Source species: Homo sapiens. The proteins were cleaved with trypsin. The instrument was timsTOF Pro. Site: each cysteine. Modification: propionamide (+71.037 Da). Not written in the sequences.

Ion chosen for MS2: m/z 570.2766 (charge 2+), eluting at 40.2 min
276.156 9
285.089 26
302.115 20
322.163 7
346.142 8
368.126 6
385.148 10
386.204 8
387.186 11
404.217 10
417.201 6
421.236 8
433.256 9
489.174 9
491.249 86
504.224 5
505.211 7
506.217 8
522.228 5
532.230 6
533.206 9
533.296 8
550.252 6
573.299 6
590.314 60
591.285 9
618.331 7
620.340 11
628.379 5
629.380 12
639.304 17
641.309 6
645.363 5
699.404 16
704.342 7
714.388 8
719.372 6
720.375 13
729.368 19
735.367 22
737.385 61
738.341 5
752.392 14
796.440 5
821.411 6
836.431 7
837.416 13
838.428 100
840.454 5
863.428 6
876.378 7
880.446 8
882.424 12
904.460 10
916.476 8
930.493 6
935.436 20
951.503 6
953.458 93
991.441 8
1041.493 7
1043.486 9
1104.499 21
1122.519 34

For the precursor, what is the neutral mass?
Multiplying (m/z − 1.00728) by 2 gives a neutral mass of 1138.539 Da.

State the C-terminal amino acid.
Lysine (K).

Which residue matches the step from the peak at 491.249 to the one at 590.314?
The gap comes to 99.065. The residue that fits is valine (V), residue mass 99.068.

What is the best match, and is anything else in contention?
WDTFVSQEK 99%

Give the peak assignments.
838.428 -> y7+, 953.458 -> y8+, 491.249 -> y4+, 737.385 -> y6+, 590.314 -> y5+, 935.436 -> y8-H2O+, 302.115 -> b2+, 387.186 -> y3-NH3+, 385.148 -> b3-H2O+, 404.217 -> y3+, 276.156 -> y2+, 386.204 -> y3-H2O+, 719.372 -> y6-H2O+, 821.411 -> y7-NH3+, 573.299 -> y5-NH3+